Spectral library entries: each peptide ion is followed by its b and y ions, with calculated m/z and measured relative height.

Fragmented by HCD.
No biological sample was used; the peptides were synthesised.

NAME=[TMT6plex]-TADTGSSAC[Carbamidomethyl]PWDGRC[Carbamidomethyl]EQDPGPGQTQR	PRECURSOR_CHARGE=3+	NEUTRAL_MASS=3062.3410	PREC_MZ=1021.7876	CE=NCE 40
# MZ,rel. int.,assignment
175.119,70,y1
303.178,20,y2
331.218,60,b1
402.255,30,b2
404.225,20,y3
517.282,180,b3
618.330,30,b4
675.351,30,b5
686.358,40,y6
743.379,20,y7
762.383,40,b6
793.360,80,y14^2
840.432,999,y8
849.415,60,b7
920.452,70,b8
990.922,10,b16^2
1054.952,20,b17^2
1080.483,80,b9
1112.465,150,b18^2
1274.040,10,y23^2
1478.642,30,b12

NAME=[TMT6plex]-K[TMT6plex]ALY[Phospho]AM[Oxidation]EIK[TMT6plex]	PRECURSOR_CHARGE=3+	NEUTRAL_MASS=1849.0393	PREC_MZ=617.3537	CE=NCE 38
# MZ,rel. int.,assignment
294.218,470,b1^2
329.736,779,b2^2
376.276,979,y1
383.223,30,y4^2
386.278,999,b3^2
489.360,669,y2
507.793,829,b4^2
543.312,619,b5^2
587.428,150,b1
616.829,240,b6^2
618.402,490,y3
658.465,80,b2
681.351,180,b7^2
737.893,70,b8^2
771.549,70,b3
836.475,80,y5
1014.579,50,b4
1079.505,30,y6
1085.616,30,b5
1192.589,20,y7
1263.626,20,y8
1474.778,30,b8

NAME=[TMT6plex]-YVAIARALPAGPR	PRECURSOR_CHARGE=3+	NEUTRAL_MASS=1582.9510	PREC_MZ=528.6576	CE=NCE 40
# MZ,rel. int.,assignment
175.119,420,y1
249.145,250,y5^2
272.172,80,y2
305.687,10,y6^2
329.193,130,y3
393.234,260,b1
400.230,150,y4
419.256,40,y8^2
452.284,360,b6^2
454.775,60,y9^2
487.803,180,b7^2
492.302,340,b2
497.283,999,y5
511.317,50,y10^2
544.345,320,b8^2
546.835,100,y11^2
563.339,639,b3
592.871,100,b9^2
596.370,160,y12^2
610.367,170,y6
628.390,170,b10^2
656.901,370,b11^2
676.423,320,b4
681.404,290,y7
705.427,60,b12^2
747.460,100,b5
903.561,10,b6

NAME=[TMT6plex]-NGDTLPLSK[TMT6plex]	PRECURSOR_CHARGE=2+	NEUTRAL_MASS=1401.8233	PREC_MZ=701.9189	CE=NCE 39
# MZ,rel. int.,assignment
337.226,30,y4^2
344.213,212,b1
376.276,348,y1
401.235,76,b2
463.308,348,y2
516.262,666,b3
576.392,76,y3
617.309,424,b4
673.445,999,y4
730.393,484,b5
786.529,121,y5
827.446,61,b6
887.576,212,y6
940.530,91,b7
1002.603,30,y7
1059.625,61,y8

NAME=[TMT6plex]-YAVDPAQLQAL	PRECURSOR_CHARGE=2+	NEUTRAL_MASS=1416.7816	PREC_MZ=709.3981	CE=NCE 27
# MZ,rel. int.,assignment
132.102,70,y1
203.139,50,y2
331.198,140,y3
444.282,50,y4
563.339,180,b3
678.366,999,b4
775.419,50,b5
846.456,500,b6
974.514,899,b7
1087.599,370,b8
1215.657,60,b9

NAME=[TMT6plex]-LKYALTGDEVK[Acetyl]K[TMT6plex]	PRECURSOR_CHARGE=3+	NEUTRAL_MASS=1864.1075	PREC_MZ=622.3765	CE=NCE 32
# MZ,rel. int.,assignment
273.694,160,y2^2
317.710,60,b3^2
323.228,130,y3^2
353.228,70,b4^2
376.276,849,y1
387.750,20,y4^2
409.771,30,b5^2
460.294,50,b6^2
471.349,260,b2
488.805,30,b7^2
546.381,999,y2
610.840,70,b9^2
616.358,100,y9^2
634.413,160,b3
645.450,370,y3
705.450,350,b4
774.492,130,y4
818.534,220,b5
889.519,100,y5
919.581,50,b6
946.541,210,y6
976.603,40,b7
1047.588,130,y7
1091.630,60,b8
1160.672,20,y8
1220.672,50,b9
1319.741,30,b10

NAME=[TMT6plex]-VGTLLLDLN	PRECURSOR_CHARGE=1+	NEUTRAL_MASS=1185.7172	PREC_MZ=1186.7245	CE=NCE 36
# MZ,rel. int.,assignment
133.061,20,y1
246.145,20,y2
329.239,300,b1
386.260,180,b2
487.308,759,b3
600.392,999,b4
713.476,759,b5
826.560,220,b6
941.587,899,b7
1054.671,70,b8

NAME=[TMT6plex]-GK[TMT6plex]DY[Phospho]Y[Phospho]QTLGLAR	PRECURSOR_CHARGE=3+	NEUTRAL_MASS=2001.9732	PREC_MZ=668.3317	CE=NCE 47
# MZ,rel. int.,assignment
175.119,999,y1
246.156,240,y2
287.192,110,b1
322.728,50,b2^2
359.240,90,y3
380.242,729,b3^2
416.262,290,y4
501.757,130,b4^2
529.346,190,y5
623.272,50,b5^2
630.393,120,y6
687.301,50,b6^2
758.452,50,y7
759.477,60,b3
1244.511,40,y9